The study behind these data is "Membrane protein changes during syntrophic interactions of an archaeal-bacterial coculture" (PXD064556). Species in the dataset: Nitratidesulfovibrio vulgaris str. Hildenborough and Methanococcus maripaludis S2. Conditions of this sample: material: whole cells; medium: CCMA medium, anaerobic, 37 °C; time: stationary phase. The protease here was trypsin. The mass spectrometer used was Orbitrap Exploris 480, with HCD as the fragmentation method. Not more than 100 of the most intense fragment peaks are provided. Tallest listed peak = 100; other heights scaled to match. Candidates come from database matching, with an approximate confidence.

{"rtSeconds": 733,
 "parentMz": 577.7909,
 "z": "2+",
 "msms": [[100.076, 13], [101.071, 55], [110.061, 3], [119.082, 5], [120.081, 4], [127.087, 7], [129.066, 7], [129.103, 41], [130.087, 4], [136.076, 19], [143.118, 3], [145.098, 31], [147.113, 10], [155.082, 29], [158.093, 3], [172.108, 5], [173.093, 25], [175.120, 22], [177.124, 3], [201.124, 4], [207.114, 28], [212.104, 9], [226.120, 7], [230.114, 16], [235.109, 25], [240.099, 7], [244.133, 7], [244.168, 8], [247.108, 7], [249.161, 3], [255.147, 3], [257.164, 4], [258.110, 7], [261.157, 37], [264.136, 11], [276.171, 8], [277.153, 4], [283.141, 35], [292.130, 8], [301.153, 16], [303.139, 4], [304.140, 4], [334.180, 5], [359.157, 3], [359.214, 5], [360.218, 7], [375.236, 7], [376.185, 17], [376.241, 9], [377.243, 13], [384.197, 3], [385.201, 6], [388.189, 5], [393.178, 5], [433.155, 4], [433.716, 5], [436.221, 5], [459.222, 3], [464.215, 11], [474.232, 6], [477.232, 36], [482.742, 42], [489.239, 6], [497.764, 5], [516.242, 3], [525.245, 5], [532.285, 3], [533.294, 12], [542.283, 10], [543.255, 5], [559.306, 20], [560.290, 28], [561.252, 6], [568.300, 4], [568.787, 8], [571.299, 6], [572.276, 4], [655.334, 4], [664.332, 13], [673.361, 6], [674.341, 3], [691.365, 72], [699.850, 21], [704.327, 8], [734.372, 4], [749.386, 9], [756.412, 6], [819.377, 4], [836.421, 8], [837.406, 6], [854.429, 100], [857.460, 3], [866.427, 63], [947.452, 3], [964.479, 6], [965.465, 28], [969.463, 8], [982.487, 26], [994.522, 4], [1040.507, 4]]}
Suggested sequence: ATQYLTTDNK
Estimated confidence: 99%
Close rivals: none in contention
Formula: C49H79N13O19; Calculated mass: 1153.5615 Da; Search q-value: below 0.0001; From protein: Hemolysin-type calcium-binding repeat protein (DVU_1012, Q72DB7); Protein positions: 2313-2322; Measured neutral mass: 1153.567 Da; Order taken from the database: A1-T2, L5-T6
Fragment annotation: Q immonium = 101.071 | y1-H2O = 129.103 | y1-NH3 = 130.087 | Y immonium = 136.076 | a2 = 145.098 | y1 = 147.113 | b2-H2O = 155.082 | b2 = 173.093 | internal TQ-H2O = 212.104 | internal TQ = 230.114 | y2-NH3 = 244.133 | y2 = 261.157 | internal QY-CO = 264.136 | b3-H2O = 283.141 | internal QY = 292.130 | b3 = 301.153 | y3-NH3 = 359.157 | y3 = 376.185 | internal TQY = 393.178 | a4 = 436.221 | y4-H2O = 459.222 | b4 = 464.215 | y4 = 477.232 | y8-H2O^2 = 482.742 | y5-NH3 = 561.252 | precursor-H2O^2 = 568.787 | y6-NH3 = 674.341 | y6 = 691.365 | y7-H2O = 836.421 | y7-NH3 = 837.406 | y7 = 854.429 | y8-H2O = 964.479 | y8-NH3 = 965.465 | y8 = 982.487
Probably co-isolated: AYVAGEFKPNAGAHSGR (3+), giving y1 = 175.120 | b2 = 235.109 | b3 = 334.180 | y7 = 655.334 | y9 = 866.427 | y10 = 994.522